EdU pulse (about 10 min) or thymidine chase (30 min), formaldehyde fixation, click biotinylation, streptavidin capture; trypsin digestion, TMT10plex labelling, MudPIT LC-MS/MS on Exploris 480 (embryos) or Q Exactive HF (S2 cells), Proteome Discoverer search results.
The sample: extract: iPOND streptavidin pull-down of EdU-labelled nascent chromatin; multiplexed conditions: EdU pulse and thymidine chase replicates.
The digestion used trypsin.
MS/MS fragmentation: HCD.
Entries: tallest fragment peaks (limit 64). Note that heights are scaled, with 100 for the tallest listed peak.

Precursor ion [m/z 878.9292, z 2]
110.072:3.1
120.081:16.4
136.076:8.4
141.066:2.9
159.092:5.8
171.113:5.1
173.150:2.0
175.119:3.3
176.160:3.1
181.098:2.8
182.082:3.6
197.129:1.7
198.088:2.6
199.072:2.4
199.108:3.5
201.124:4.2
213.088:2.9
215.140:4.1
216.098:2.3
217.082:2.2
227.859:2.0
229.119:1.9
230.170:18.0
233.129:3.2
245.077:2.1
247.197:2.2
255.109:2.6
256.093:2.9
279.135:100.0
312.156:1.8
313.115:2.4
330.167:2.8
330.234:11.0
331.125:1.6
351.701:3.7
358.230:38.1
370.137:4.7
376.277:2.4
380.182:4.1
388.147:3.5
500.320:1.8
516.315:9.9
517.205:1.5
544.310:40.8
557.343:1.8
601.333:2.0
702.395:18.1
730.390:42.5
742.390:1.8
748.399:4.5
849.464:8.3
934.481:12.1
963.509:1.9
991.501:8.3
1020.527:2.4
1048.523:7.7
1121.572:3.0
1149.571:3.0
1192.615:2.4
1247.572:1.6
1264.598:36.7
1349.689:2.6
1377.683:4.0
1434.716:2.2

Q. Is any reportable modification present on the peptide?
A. Yes, this peptide carries a TMT 6/10/11-plex tag on the N-terminus.

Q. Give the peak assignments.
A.
- 182.082: y1 +Y
- 279.135: y2 +P
- 380.182: y3 +T
- 358.230: b1 +[TMT6plex]-Q
- 544.310: b2 +W
- 730.390: b3 +W
- 934.481: b5 +FG
- 991.501: b6 +G
- 1048.523: b7 +G
- 1149.571: b8 +T
- 1264.598: b9 +D
- 1377.683: b10 +L
- 1247.572: b9-NH3
- 330.234: a1
- 516.315: a2
- 702.395: a3
- 963.509: a6
- 1020.527: a7
- 1121.572: a8
- 1349.689: a10
- 171.113: TP-CO internal
- 181.098: TP-H2O internal
- 197.129: LT-H2O internal
- 198.088: GGT-H2O internal
- 199.072: TD-H2O internal
- 199.108: TP internal
- 201.124: DL-CO internal
- 215.140: LT internal
- 216.098: GGT internal
- 217.082: TD internal
- 229.119: DL internal
- 312.156: TDL-H2O internal
- 330.167: TDL internal
- 331.125: GGTD internal
- 120.081: immonium F
- 136.076: immonium Y
- 159.092: immonium W
- 230.170: whole tag

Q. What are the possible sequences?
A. [TMT6plex]-QWWFGGGTDLTPY (0.99)

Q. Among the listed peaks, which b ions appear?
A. b1, b2, b3, b5, b6, b7, b8, b9 and b10.

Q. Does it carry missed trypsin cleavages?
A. None.

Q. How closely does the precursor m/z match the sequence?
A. Calc. m/z 878.9303, error -1.2 ppm.

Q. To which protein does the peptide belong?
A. Oxygen-dependent coproporphyrinogen-III oxidase (Coprox, Q9V3D2), residues 211 to 223.